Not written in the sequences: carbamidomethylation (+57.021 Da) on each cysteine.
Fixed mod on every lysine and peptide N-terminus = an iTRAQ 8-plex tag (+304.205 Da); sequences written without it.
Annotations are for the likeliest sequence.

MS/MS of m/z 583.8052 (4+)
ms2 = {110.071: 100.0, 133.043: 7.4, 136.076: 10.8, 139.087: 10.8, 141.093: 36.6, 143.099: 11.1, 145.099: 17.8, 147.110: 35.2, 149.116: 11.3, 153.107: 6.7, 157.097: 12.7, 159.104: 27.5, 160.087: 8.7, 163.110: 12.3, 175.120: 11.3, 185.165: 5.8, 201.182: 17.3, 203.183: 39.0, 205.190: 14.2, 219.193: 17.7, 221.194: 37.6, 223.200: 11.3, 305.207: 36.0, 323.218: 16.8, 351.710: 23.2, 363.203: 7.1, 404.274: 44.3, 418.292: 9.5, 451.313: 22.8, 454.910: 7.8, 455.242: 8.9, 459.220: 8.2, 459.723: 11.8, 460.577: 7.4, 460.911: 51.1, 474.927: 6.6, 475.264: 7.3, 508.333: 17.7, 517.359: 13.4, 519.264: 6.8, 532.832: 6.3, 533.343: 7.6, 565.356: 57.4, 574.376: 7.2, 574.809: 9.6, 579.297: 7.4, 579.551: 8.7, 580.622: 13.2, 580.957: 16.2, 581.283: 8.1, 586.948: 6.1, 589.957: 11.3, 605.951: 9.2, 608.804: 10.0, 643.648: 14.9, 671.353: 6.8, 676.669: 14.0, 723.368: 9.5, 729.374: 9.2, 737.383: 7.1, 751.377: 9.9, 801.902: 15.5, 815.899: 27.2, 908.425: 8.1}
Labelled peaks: 451.313 = y1 +K | 508.333 = y2 +G | 565.356 = y3 +G | 351.710 = y4^2+ +H | 608.804 = y9^2+ | 586.948 = y13^3+ | 908.425 = y14^2+ +G | 605.951 = y14^3+ | 643.648 = y15^3+ +L | 404.274 = b1 +V | 517.359 = b2 +L | 574.376 = b3 +G | 671.353 = b10^2+ | 751.377 = b11^2+ +C | 815.899 = b12^2+ +E | 589.957 = b13^3+ +H | 579.297 = precursor-18^4+ | 579.551 = precursor-17^4+ | 110.071 = imm(H) | 133.043 = imm(C(cam))
Proposed peptide: VLGPCERPGACEHGGK
Posterior probability: 0.99
Mass error: -5.2 ppm
Matched intensity: 39%
Cleavages seen: 10 of 15
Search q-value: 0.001
From protein: Neurexin-4 (C7M84_022468, A0A423U6L7)
Residues: 380-395
Precursor neutral mass: 2331.192 Da
Residues whose order the peaks leave open: P4-R7, P8-A10

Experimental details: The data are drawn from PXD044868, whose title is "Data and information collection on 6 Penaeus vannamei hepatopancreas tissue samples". The sample originates from Penaeus vannamei. Recorded for this sample: material: hepatopancreas; treatment: white spot syndrome virus infection; time: 12 h post infection. Enzyme used for proteolysis: trypsin. These spectra were measured on Q Exactive HF.